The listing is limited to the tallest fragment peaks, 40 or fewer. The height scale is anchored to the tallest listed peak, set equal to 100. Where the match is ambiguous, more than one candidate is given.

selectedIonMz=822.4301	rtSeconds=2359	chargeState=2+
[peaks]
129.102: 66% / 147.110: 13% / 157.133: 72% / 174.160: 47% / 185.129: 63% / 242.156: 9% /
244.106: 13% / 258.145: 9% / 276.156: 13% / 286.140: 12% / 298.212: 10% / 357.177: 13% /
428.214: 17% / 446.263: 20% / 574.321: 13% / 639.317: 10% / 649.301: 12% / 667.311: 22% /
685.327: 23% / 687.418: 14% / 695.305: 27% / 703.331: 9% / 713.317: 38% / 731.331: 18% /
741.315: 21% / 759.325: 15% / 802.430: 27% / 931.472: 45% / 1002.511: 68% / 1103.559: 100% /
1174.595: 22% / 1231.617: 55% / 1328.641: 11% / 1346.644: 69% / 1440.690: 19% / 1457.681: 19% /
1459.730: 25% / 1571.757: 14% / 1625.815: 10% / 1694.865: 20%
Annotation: y10+ = 1103.559, a2+ = 157.133, y13+ = 1346.644, y9+ = 1002.511, y1-H2O+ = 129.102, b2+ = 185.129, y12+ = 1231.617, y8+ = 931.472, y7+ = 802.430, y14+ = 1459.730, y11+ = 1174.595, y4+ = 446.263, int DLQA = 428.214, int DLQ = 357.177, y5+ = 574.321, y2+ = 276.156, int LDG = 286.140, y13-H2O+ = 1328.641, b3+ = 298.212, y2-H2O+ = 258.145
Match: AILDGATAEDLQAVEK [0.99]
Calculated mass: 1642.8414 Da
Error: +2.6 ppm
Matched intensity: 66%
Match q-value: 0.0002

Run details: enzyme=trypsin.